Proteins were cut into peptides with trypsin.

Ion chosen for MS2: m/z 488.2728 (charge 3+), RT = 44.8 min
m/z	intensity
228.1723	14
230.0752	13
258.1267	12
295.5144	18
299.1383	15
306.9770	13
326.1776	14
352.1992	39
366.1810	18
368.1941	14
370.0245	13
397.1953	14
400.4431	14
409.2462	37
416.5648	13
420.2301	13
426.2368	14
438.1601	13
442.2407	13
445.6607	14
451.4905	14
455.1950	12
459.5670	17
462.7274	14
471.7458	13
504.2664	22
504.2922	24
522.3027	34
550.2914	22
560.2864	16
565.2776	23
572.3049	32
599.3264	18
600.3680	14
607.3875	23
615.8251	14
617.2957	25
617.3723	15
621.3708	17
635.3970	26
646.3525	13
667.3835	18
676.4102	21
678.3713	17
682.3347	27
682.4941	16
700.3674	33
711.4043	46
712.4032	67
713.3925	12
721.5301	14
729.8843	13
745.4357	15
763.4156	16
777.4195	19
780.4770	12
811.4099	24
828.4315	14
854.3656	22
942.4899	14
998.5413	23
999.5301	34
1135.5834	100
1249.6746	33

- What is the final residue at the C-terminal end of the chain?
  K = lysine.

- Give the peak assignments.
  409.2462: y3, 572.3049: y4, 700.3674: y5, 828.4315: y6, 998.5413: y8, 1135.5834: y9, 522.3027: b5, 635.3970: b6, 228.1723: y2-H2O, 811.4099: y6-NH3, 504.2922: b5-H2O, 617.3723: b6-H2O, 745.4357: b7-H2O, 352.1992: int TLH, 455.1950: int QYY

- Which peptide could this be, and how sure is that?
    LTLHGLQQYYVK	99%

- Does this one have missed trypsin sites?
  No site was missed.

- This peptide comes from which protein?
  ATP-dependent RNA helicase DDX39A (DDX39A, O00148), residues 256 to 267; it is shared, with other genes numbering 1.